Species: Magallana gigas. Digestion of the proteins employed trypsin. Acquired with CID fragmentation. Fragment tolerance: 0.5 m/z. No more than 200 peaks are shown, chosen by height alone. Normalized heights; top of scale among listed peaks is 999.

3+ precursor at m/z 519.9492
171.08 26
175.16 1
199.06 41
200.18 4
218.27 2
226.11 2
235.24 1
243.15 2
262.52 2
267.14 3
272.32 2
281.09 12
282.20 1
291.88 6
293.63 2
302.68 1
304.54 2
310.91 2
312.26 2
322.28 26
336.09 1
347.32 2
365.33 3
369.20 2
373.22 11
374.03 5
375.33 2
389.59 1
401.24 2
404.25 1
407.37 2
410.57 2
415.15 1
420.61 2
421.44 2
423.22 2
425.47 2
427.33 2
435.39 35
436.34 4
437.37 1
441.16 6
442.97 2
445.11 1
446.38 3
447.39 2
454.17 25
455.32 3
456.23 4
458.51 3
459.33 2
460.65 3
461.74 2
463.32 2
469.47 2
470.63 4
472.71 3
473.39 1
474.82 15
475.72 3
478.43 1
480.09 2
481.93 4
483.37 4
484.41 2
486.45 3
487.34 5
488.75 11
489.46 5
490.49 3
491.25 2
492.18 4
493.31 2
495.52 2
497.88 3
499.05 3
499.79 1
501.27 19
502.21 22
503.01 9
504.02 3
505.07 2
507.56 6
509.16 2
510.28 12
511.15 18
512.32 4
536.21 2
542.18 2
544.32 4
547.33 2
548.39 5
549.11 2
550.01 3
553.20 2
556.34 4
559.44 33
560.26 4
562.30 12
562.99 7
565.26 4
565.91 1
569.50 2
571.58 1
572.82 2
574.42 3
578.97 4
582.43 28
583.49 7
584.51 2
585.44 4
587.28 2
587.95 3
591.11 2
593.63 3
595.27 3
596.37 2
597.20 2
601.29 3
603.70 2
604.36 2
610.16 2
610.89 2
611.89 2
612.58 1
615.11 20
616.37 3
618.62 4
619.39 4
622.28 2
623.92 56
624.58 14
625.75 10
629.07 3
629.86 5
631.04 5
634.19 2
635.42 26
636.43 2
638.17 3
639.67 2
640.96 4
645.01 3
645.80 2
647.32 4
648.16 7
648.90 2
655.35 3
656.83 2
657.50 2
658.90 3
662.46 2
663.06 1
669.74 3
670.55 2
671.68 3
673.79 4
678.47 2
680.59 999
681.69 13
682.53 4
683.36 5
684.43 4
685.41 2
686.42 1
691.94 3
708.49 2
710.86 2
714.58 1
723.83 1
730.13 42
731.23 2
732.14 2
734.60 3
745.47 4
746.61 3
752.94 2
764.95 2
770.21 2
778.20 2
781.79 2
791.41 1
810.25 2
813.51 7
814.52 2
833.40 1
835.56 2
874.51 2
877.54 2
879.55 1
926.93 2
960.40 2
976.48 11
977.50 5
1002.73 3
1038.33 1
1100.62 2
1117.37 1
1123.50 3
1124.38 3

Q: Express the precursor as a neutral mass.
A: 1556.826 Da, found by subtracting 1.00728 from the m/z and multiplying the difference by 3.

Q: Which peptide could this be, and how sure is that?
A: VVLEDKEYFLFR, 99%

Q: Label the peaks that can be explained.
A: 322.28 y2, 435.39 y3, 582.43 y4, 502.21 y7^2, 559.44 y8^2, 623.92 y9^2, 680.59 y10^2, 454.17 y10^3, 730.13 y11^2, 615.11 y9-H2O^2, 171.08 a2, 436.34 y3+i, 583.49 y4+i

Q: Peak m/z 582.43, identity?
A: The signal at m/z 582.43 is annotated y4: the last 4 residues (FLFR), charge 1+.

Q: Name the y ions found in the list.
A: y2, y3, y4, y7, y8, y9, y10 and y11.

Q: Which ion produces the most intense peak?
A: The m/z 680.59 peak is y10^2, meaning the last 10 residues (LEDKEYFLFR), charge 2+.

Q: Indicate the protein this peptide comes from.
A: 10 kDa heat shock protein, mitochondrial (A0A8W8MC84), residues 104 to 115; the same sequence is also encoded elsewhere (other genes: 1).